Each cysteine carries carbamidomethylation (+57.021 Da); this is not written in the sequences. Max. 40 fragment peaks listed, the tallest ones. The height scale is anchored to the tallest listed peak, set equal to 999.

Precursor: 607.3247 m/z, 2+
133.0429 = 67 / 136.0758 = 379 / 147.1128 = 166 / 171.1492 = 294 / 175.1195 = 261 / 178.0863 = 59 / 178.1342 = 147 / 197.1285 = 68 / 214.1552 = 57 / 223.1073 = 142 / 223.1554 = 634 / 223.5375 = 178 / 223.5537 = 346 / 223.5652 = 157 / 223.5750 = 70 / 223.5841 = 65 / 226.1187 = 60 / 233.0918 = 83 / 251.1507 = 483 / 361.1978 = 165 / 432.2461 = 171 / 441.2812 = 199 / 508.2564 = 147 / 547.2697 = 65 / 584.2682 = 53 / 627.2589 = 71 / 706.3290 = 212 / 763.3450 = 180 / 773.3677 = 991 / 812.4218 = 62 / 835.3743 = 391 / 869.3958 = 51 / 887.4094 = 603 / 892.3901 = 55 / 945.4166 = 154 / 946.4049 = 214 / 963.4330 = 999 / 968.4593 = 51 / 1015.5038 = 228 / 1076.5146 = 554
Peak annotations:
mz,ion
147.1128,y1 +K
432.2461,y4 +EGV
547.2697,y5 +D
773.3677,y7 +PE
887.4094,y8 +N
1015.5038,y9 +K
508.2564,y9(2+)
441.2812,b4
968.4593,b9
869.3958,y8-18
171.1492,a2
627.2589,internal-PEDEGV
Peptide: VVKNPEDEGVK
Confidence: 0.99
Other possibilities: none close
Modified residues: none
Calculated mass: 1212.6350 Da
Precursor error: -0.1 ppm
Backbone bonds with an ion: 7 of 10
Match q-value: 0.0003

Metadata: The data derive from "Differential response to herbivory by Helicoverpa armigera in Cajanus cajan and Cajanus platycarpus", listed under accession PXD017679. Source species: Cajanus cajan. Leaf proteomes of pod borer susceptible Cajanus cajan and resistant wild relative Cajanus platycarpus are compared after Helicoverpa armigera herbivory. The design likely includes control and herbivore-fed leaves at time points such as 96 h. Sample details: material: leaf. Digestion: trypsin. Instrument: Q Exactive HF.